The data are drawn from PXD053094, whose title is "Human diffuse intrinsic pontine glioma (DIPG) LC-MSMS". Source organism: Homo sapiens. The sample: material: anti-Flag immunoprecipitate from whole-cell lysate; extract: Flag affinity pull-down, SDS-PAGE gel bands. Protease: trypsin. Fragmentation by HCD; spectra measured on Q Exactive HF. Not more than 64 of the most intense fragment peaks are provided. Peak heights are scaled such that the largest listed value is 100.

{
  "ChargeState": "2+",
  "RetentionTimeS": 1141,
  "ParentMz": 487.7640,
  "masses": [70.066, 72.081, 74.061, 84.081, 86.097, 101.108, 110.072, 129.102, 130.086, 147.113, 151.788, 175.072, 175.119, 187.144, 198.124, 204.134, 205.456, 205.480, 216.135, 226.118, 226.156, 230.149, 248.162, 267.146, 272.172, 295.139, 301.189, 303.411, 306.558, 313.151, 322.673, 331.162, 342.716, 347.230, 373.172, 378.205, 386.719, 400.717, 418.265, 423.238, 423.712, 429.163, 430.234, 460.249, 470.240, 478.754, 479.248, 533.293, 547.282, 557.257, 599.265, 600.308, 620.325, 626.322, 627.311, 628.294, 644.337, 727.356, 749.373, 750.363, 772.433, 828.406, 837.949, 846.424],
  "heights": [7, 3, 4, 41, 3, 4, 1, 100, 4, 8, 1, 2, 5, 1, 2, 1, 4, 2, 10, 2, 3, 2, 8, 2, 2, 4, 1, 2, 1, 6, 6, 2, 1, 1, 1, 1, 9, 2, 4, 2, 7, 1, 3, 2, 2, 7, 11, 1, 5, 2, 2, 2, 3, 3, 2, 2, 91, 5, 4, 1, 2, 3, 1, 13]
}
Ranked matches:
1. KPESN[Deamidated]AVTK (0.99)
Modified residues: deamidation on N5
Calculated mass: 973.5080 Da
Explained intensity: 58%
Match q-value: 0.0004
Taxon: Homo sapiens
Neutral mass: 973.513 Da
Identified fragments:
m/z 70.066: Imm-P
m/z 72.081: Imm-V
m/z 74.061: Imm-T
m/z 84.081: Imm-K-NH3
m/z 101.108: a1
m/z 129.102: y1-H2O
m/z 130.086: y1-NH3
m/z 147.113: y1
m/z 226.156: b2
m/z 230.149: y2-H2O
m/z 248.162: y2
m/z 267.146: y5++
m/z 347.230: y3
m/z 373.172: SN[Deamidated]AV internal
m/z 418.265: y4
m/z 423.712: y8++
m/z 429.163: PESN[Deamidated] internal
m/z 478.754: prec-H2O++
m/z 479.248: prec-NH3++
m/z 533.293: y5
m/z 557.257: b5
m/z 599.265: PESN[Deamidated]AV internal
m/z 620.325: y6
m/z 628.294: b6
m/z 727.356: b7
m/z 749.373: y7
m/z 828.406: b8
m/z 846.424: y8